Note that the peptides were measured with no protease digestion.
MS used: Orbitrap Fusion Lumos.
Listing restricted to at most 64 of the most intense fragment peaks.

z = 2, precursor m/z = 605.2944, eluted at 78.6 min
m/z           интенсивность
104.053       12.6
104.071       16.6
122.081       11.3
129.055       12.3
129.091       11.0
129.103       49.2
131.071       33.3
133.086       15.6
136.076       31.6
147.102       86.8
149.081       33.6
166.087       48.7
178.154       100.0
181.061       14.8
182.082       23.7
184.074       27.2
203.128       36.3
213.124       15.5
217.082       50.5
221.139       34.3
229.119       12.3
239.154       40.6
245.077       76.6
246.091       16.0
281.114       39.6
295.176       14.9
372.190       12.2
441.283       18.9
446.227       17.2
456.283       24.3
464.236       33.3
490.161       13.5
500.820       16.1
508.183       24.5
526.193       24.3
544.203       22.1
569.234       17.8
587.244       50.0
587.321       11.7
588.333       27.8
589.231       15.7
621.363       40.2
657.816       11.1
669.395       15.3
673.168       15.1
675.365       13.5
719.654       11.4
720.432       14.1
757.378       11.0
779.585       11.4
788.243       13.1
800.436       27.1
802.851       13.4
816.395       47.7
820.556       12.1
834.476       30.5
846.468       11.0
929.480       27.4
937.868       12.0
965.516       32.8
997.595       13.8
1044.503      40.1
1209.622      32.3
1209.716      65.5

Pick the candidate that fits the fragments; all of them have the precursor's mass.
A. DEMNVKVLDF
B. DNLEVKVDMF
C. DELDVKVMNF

DEMNVKVLDF, listed as A. For the b and y ions, the match counts are 12 for A, 2 for B and 4 for C.

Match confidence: high
Annotation:
166.087 y(1) +F
281.114 y(2) +D
621.363 y(5) +KVL
720.432 y(6) +V
834.476 y(7) +N
965.516 y(8) +M
245.077 b(2) +DE
490.161 b(4) +MN
589.231 b(5) +V
816.395 b(7) +KV
929.480 b(8) +L
1044.503 b(9) +D
217.082 a(2)
441.283 NVKV internal
456.283 KVLD internal
104.053 immonium M